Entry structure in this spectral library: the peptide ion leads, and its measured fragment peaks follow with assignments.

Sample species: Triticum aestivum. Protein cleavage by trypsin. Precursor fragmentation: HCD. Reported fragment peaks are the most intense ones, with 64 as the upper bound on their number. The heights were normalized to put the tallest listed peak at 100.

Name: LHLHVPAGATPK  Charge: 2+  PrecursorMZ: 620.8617
251.151 : 100 = b2
129.103 : 79 = y1-H2O
641.362 : 70 = y7
244.166 : 59 = y2
110.072 : 42 = imm. H
364.234 : 36 = b3
147.113 : 35 = y1
557.328 : 34
600.366 : 32 = b5
877.486 : 27 = y9
120.081 : 27
223.155 : 26 = a2
166.062 : 26
740.438 : 24 = y8
204.135 : 23
990.581 : 20 = y10
175.120 : 18
234.125 : 18
398.205 : 16 = internal-PAGAT
136.076 : 16
498.761 : 15
623.354 : 15 = y7-H2O
965.498 : 14
767.374 : 14
895.467 : 14
739.379 : 13
467.742 : 13
317.221 : 13
130.087 : 12 = y1-NH3
572.368 : 12 = a5
501.295 : 12 = b4
836.456 : 12
226.156 : 12 = y2-H2O
654.285 : 12
350.221 : 11 = internal-LHV
515.274 : 11
212.141 : 11
380.195 : 10
784.395 : 10
564.325 : 10 = y11^2+
603.323 : 10
215.140 : 10
237.137 : 10 = internal-HV
187.145 : 10
225.768 : 9
991.572 : 9
489.760 : 9
171.150 : 9
416.206 : 8
556.323 : 8
539.320 : 7
612.820 : 7
774.411 : 7
358.146 : 7
195.087 : 7
276.137 : 7
133.060 : 7
345.219 : 7 = y3
169.099 : 6 = internal-PA
597.339 : 6
226.120 : 6 = internal-PAG
634.329 : 6
555.309 : 6 = y11-H2O^2+
186.124 : 6
Estimated probability: 0.99

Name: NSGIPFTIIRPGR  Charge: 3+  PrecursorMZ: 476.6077
528.820 : 100 = y9^2+
202.083 : 28 = b2
113.071 : 19
217.134 : 17 = internal-PF-CO
259.104 : 12 = b3
651.328 : 11
480.292 : 10 = y8^2+
120.081 : 9 = imm. F
175.120 : 9 = y1
569.341 : 9
795.481 : 9 = y7-NH3
174.088 : 9 = a2
141.103 : 9
136.076 : 8
613.873 : 8 = y11^2+
161.074 : 8
352.883 : 7
171.113 : 7 = internal-GI
657.388 : 7 = y12^2+
147.113 : 7
157.061 : 6
406.760 : 6 = y7^2+
143.119 : 5 = internal-GI-CO
278.153 : 5
241.094 : 5 = b3-H2O
245.129 : 5 = internal-PF
184.072 : 5 = b2-H2O
650.328 : 5
837.412 : 5
520.311 : 5 = y9-NH3^2+
329.195 : 5 = y3
129.103 : 5
664.864 : 5
900.534 : 5
375.203 : 5
242.079 : 4 = b3-NH3
581.352 : 4 = y5-NH3
391.239 : 4
185.057 : 4 = b2-NH3
812.514 : 4 = y7
942.559 : 4 = y8-NH3
159.093 : 4
690.464 : 4
765.439 : 4
583.335 : 4
270.182 : 4
637.376 : 4
129.066 : 3
662.386 : 3
519.815 : 3 = y9-H2O^2+
130.087 : 3
585.363 : 3 = y10^2+
748.411 : 3
388.233 : 3
959.578 : 3 = y8
346.178 : 3 = internal-PFT
455.602 : 3
328.169 : 2 = internal-PFT-H2O
682.424 : 2
112.088 : 2 = imm. R-NH3
233.130 : 2
711.468 : 2 = y6
656.410 : 2
225.783 : 2
Estimated probability: 0.99

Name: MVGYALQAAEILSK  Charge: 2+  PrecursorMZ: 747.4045
203.122 : 100 = a2
136.076 : 34 = imm. Y
288.139 : 29 = b3
158.101 : 28
120.081 : 27
231.117 : 27 = b2
129.103 : 24 = y1-H2O
292.130 : 24 = internal-GYA
731.433 : 22 = y7
859.493 : 19 = y8
1263.703 : 18 = y12
972.572 : 18 = y9
234.146 : 18 = y2
1043.615 : 17 = y10
660.395 : 15 = y6
110.072 : 14
347.229 : 14 = y3
221.092 : 12 = internal-GY
842.467 : 11 = y8-NH3
147.113 : 11 = y1
423.212 : 11
460.316 : 11 = y4
193.097 : 10 = internal-GY-CO
584.305 : 10
589.355 : 9 = y5
513.269 : 9
233.129 : 9
727.047 : 8
320.162 : 8 = internal-VGY
385.211 : 7 = internal-AAEI
130.087 : 7 = y1-NH3
175.119 : 7
313.188 : 7 = internal-ALQ
391.200 : 7 = internal-VGYA
400.184 : 7 = internal-QAAE
242.151 : 6 = internal-LQ
272.125 : 6 = internal-AAE
405.212 : 6
715.868 : 6
498.294 : 5
804.393 : 5
726.714 : 5
314.172 : 5 = internal-AEI
185.165 : 5
127.087 : 5
928.469 : 5
697.389 : 5
201.089 : 4 = internal-AE
185.129 : 4 = internal-AL
429.214 : 4
626.355 : 4
235.110 : 4 = internal-YA
165.067 : 4
155.082 : 4
1075.532 : 4
143.119 : 4
496.244 : 4
1047.545 : 4
256.131 : 4
585.316 : 4
225.781 : 4
383.160 : 4
157.135 : 4 = internal-AL-CO
183.150 : 4
Estimated probability: 0.99

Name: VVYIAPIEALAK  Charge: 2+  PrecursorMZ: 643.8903
171.150 : 100 = a2
136.076 : 97 = imm. Y
812.490 : 78 = y8
741.453 : 78 = y7
199.145 : 76 = b2
676.380 : 54
1003.595 : 54
249.160 : 52 = internal-YI-CO
411.224 : 37 = internal-APIE
362.209 : 35 = b3
890.514 : 34
285.157 : 31
1088.635 : 31 = y10
186.088 : 29
120.081 : 29
277.156 : 28 = internal-YI
595.348 : 25 = internal-PIEALA
925.573 : 23 = y9
183.150 : 21 = internal-PI-CO
158.093 : 19
129.103 : 17 = y1-H2O
340.188 : 17 = internal-PIE
524.310 : 17 = internal-PIEAL
789.464 : 16
482.262 : 16
147.113 : 15 = y1
531.317 : 14 = y5
402.273 : 13 = y4
175.119 : 13
1102.671 : 12
159.113 : 12
371.232 : 12 = y7^2+
348.192 : 12 = internal-YIA
211.145 : 12 = internal-PI
567.356 : 11
317.187 : 11
263.140 : 11 = internal-VY
331.236 : 9 = y3
173.129 : 9
659.352 : 9
110.072 : 9
130.086 : 9 = y1-NH3
218.151 : 9 = y2
235.144 : 8 = internal-VY-CO
929.533 : 8
666.388 : 8
481.280 : 8
171.113 : 8
159.093 : 7
496.315 : 7
268.130 : 7
376.226 : 6 = internal-VYI
226.120 : 6
197.129 : 6
270.183 : 6
143.118 : 6
282.182 : 6 = internal-IAP
314.172 : 5 = internal-IEA
187.109 : 5
758.408 : 5
169.098 : 5 = internal-AP
284.197 : 5
687.375 : 5
245.128 : 4
Estimated probability: 0.99

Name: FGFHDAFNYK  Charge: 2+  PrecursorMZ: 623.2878
120.081 : 100 = imm. F
136.076 : 77 = imm. Y
110.072 : 71 = imm. H
129.103 : 69 = y1-H2O
147.113 : 55 = y1
130.087 : 42 = y1-NH3
447.710 : 39 = y7^2+
757.352 : 29 = y6
310.177 : 24 = y2
1029.492 : 23
650.352 : 21
218.151 : 21
894.412 : 18 = y7
675.290 : 17 = b6
175.120 : 17
822.360 : 14 = b7
604.251 : 14 = b5
936.394 : 14 = b8
253.094 : 14 = internal-HD
642.328 : 14 = y5
549.754 : 11 = y9^2+
585.239 : 11
205.098 : 10 = b2
813.415 : 9
200.140 : 9
424.221 : 9 = y3
461.230 : 8 = a4
285.134 : 8 = internal-FH
177.103 : 8 = a2
217.081 : 8
794.362 : 8 = a7
201.124 : 7
324.135 : 7
748.311 : 6
571.288 : 6 = y4
565.262 : 6
489.224 : 6 = b4
766.469 : 6
257.140 : 6 = internal-FH-CO
155.081 : 6
789.319 : 6
647.289 : 6
896.451 : 5
262.120 : 5 = internal-FN
471.202 : 5 = internal-FHDA
407.192 : 5 = y3-NH3
159.114 : 5
1100.513 : 5
250.120 : 5
493.316 : 5
252.172 : 5
457.185 : 5 = internal-GFHD
521.311 : 5
528.226 : 5
397.688 : 4
785.418 : 4
187.109 : 4
143.118 : 4
830.461 : 4
256.094 : 4
408.224 : 4
521.241 : 4 = y8^2+
1099.489 : 4
169.134 : 4
Estimated probability: 0.99